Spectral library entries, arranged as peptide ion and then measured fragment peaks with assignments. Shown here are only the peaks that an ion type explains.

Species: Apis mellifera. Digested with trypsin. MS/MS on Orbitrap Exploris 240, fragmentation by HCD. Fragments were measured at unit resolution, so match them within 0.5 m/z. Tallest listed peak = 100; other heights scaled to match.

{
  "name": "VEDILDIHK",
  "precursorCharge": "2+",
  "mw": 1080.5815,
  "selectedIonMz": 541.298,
  "x": [110.16, 129.17, 147.14, 201.19, 229.10, 284.32, 344.18, 397.34, 512.40, 625.47, 853.49],
  "relInt": [49, 36, 29, 100, 54, 99, 26, 19, 20, 14, 11],
  "annotation": ["imm. H", "y(1)-18", "y(1)", "a(2)", "b(2)", "y(2)", "b(3)", "y(3)", "y(4)", "y(5)", "y(7)"]
}
Match confidence: high, 99%

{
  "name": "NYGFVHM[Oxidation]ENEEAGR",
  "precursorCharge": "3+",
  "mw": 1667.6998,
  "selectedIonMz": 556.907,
  "x": [136.17, 175.23, 232.20, 250.15, 278.19, 303.28, 414.22, 432.27, 561.27, 675.41, 804.41],
  "relInt": [100, 19, 21, 91, 13, 25, 11, 23, 13, 13, 18],
  "annotation": ["imm. Y", "y(1)", "y(2)", "a(2)", "b(2)", "y(3)", "y(4)-18", "y(4)", "y(5)", "y(6)", "y(7)"]
}
Match confidence: high, 99%

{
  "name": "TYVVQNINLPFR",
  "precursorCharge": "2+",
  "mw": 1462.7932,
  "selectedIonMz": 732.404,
  "x": [136.13, 175.19, 237.19, 265.16, 364.25, 365.33, 402.23, 419.28, 420.30, 532.33, 646.43, 688.39, 759.46, 873.56, 874.53, 984.62, 1001.65, 1002.65, 1100.69, 1101.68, 1199.79, 1200.84],
  "relInt": [27, 16, 100, 80, 27, 8, 14, 33, 8, 12, 19, 9, 14, 31, 13, 14, 41, 22, 33, 21, 15, 10],
  "annotation": ["imm. Y", "y(1)", "a(2)", "b(2)", "b(3)", "b(3) isotope", "y(3)-17", "y(3)", "y(3) isotope", "y(4)", "y(5)", "b(6)-17", "y(6)", "y(7)", "y(7) isotope", "y(8)-17", "y(8)", "y(8) isotope", "y(9)", "y(9) isotope", "y(10)", "y(10) isotope"]
}
Match confidence: high, 99%